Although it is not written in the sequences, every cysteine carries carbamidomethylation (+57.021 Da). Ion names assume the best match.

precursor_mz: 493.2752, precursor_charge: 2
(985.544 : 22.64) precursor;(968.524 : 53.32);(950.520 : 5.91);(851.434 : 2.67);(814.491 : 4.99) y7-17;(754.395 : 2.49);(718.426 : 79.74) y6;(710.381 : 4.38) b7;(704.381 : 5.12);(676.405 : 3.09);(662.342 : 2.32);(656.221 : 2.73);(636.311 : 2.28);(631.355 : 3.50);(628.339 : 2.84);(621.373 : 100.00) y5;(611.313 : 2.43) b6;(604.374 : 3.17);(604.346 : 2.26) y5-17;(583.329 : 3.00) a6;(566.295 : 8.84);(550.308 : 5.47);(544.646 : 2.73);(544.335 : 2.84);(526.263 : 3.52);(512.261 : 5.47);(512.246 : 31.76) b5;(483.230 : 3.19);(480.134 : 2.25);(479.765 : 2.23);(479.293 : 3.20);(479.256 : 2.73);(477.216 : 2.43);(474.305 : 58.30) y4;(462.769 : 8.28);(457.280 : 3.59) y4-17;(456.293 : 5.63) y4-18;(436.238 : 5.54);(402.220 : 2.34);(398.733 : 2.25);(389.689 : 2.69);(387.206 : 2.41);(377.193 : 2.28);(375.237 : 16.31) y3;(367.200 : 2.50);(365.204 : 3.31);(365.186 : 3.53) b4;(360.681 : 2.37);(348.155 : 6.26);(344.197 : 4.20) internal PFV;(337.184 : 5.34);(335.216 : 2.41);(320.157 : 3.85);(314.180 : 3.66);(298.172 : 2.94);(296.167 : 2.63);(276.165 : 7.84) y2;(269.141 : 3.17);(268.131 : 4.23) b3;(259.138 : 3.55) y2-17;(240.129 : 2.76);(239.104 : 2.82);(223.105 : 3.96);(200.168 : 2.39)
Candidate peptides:
- GD(-h2o)LPFVVTR (confidence 85%)
Modifications: dehydration on D2 | Mass error: -3.5 ppm | Intensity explained: 63% | Protein: Myosin-9 (Myh9, Q8VDD5) | Protein positions: 1924-1932 | Taxon: Mus musculus

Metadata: Sample organism: Mus musculus. Experimental condition: material: bone marrow myeloma cells; treatment: immunoprecipitation with anti-YBX1 antibody; extract: YBX1 immunoprecipitate, in-gel trypsin digest. Enzyme used for proteolysis: trypsin. Spectra were acquired by CID fragmentation; the instrument was Q Exactive HF.